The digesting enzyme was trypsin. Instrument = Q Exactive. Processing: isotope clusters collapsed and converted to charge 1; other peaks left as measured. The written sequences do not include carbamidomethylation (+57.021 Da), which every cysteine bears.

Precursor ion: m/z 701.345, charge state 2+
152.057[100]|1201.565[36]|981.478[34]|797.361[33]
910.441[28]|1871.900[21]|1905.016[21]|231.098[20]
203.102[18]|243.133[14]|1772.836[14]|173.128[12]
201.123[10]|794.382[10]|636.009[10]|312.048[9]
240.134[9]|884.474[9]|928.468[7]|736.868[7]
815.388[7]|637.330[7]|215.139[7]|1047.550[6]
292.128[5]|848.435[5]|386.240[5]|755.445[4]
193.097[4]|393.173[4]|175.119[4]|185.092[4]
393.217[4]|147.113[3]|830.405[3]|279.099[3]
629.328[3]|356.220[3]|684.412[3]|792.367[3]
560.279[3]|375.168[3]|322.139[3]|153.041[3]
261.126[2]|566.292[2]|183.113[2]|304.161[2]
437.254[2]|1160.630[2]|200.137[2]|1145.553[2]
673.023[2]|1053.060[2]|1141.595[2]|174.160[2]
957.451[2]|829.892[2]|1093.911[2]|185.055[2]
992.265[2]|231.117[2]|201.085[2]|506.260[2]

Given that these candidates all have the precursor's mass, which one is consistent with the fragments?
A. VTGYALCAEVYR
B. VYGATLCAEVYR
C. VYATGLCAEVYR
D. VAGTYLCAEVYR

A: VTGYALCAEVYR. The b and y ions that match come to 9 for A, 7 for B, 6 for C and 6 for D.

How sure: confident, 99%
What each peak is: a2 (173.128), y1 (175.119), b2-H2O (183.113), b2 (201.123), b3-H2O (240.134), internal GYA (292.128), internal TGY (322.139), y3 (437.254), y4 (566.292), y5 (637.330), y6 (797.361), y7 (910.441), y8 (981.478), y10 (1201.565)